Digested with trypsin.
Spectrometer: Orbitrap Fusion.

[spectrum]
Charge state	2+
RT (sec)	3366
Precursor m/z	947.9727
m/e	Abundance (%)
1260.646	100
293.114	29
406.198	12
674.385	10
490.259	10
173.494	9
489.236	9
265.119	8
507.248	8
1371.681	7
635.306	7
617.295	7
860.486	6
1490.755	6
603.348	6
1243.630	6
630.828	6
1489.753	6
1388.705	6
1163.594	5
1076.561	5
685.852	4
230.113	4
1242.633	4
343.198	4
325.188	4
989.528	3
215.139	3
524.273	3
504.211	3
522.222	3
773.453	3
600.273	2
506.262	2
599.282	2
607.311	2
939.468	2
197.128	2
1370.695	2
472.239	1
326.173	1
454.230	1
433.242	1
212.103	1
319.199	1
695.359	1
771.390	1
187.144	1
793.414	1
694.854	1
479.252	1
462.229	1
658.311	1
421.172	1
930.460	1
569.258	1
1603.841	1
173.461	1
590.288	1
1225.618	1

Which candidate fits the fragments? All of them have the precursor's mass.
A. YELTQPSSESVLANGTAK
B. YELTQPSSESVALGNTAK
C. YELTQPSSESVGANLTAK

Choose B, YELTQPSSESVALGNTAK. Counting the matched b and y ions gives 17 for A, 19 for B and 16 for C.

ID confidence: 99%
Peak identities:
m/z 187.144: internal LT-CO
m/z 197.128: internal LT-H2O
m/z 212.103: internal TQ-H2O
m/z 215.139: internal LT
m/z 230.113: internal TQ
m/z 265.119: a2
m/z 293.114: b2
m/z 319.199: y3
m/z 325.188: internal LTQ-H2O
m/z 343.198: internal LTQ
m/z 406.198: b3
m/z 433.242: y4
m/z 472.239: internal ELTQ
m/z 479.252: a4
m/z 489.236: b4-H2O
m/z 490.259: y5
m/z 507.248: b4
m/z 603.348: y6
m/z 607.311: a5
m/z 617.295: b5-H2O
m/z 630.828: y13++
m/z 635.306: b5
m/z 674.385: y7
m/z 685.852: y14-H2O++
m/z 694.854: y14++
m/z 695.359: y14++ M+1
m/z 773.453: y8
m/z 793.414: y16-NH3++
m/z 860.486: y9
m/z 939.468: parent-NH3++
m/z 989.528: y10
m/z 1076.561: y11
m/z 1163.594: y12
m/z 1242.633: y13-H2O
m/z 1243.630: y13-NH3
m/z 1260.646: y13
m/z 1370.695: y14-H2O
m/z 1371.681: y14-NH3
m/z 1388.705: y14
m/z 1489.753: y15
m/z 1490.755: y15 M+1